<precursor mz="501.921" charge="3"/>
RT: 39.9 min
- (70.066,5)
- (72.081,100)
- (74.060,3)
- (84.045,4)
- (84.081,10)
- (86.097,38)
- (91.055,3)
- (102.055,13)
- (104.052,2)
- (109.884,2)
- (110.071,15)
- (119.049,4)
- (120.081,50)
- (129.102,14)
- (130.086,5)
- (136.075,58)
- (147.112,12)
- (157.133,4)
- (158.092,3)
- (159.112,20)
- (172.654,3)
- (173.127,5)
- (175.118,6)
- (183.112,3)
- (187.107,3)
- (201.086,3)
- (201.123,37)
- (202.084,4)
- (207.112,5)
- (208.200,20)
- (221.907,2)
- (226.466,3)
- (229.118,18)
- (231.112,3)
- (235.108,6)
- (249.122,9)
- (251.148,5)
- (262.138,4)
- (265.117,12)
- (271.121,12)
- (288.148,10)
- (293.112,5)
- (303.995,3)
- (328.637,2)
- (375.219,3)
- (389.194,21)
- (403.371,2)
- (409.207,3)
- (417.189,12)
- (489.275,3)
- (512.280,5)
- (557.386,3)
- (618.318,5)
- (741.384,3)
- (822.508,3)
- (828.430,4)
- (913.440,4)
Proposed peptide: VEFSVNSTQHLDK (secure)
Formula: C65H102N18O23
Intensity explained: 61%
Cleavages seen: 7 of 12
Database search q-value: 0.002
Observed mass: 1502.741 Da
Stretches of unproven order: V1-E2, F3-N6, T8-Q9
Annotation:
72.081,imm V
120.081,imm F
86.097,imm L/I
201.123,a2
159.112,internal SV-CO
229.118,b2
110.071,imm H
129.102,y1-H2O
102.055,imm E
147.112,y1
84.081,imm K-NH3
235.108,internal FS
251.148,internal HL
207.112,internal FS-CO
130.086,y1-NH3
512.280,y4
828.430,y7
84.045,imm E-H2O
262.138,y2
187.107,internal SV
741.384,y6
74.060,y1^2
375.219,y3

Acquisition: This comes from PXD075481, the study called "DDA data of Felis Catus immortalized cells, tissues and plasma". Species sampled: Felis catus. Conditions of this sample: material: brain tissue; health: healthy. Proteins were cut into peptides with trypsin. Instrument and fragmentation method: Q Exactive HF, HCD.